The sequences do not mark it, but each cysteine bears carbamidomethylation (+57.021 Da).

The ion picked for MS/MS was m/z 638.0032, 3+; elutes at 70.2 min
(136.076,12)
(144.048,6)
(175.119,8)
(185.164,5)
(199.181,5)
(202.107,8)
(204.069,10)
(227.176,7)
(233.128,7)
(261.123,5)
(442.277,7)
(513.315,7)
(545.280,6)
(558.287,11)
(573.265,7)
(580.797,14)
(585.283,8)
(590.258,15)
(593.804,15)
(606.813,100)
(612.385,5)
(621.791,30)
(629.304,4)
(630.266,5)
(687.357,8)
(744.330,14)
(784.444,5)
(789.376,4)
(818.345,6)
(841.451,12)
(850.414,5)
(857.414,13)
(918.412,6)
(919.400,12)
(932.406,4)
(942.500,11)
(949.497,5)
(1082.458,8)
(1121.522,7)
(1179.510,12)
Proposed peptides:
  HSGLDYAIITGGDVAPLGR | very high
PTMs: none | Molecular formula: C84H134N24O27 | Theoretical neutral mass: 1910.9850 Da | Explained intensity: 20% | Backbone bonds with an ion: 8 of 18 | Source protein: AAA+ ATPase domain-containing protein (Esi_0003_0145, D7FW02) | Neutral mass: 1910.988 Da | Residues the ladder does not order: H1-A7, G11-D13, P16-G18
Ion assignments:
136.08,Y immonium
175.12,y1
442.28,y4
513.32,y5
612.39,y6
744.33,b7
841.45,y9
857.41,b8
942.50,y10

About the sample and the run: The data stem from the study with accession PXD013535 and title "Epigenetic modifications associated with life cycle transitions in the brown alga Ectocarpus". The sample originates from Ectocarpus siliculosus. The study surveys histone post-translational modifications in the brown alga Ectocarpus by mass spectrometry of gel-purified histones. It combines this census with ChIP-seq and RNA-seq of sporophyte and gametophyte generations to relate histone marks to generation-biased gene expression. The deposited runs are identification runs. Sample details: strain: Ec32; material: histones from isolated nuclei; extract: acid-extracted histones, SDS-PAGE gel band, protease digest. The protease here was trypsin. The measurements used Q Exactive HF-X as the mass spectrometer and HCD for fragmentation.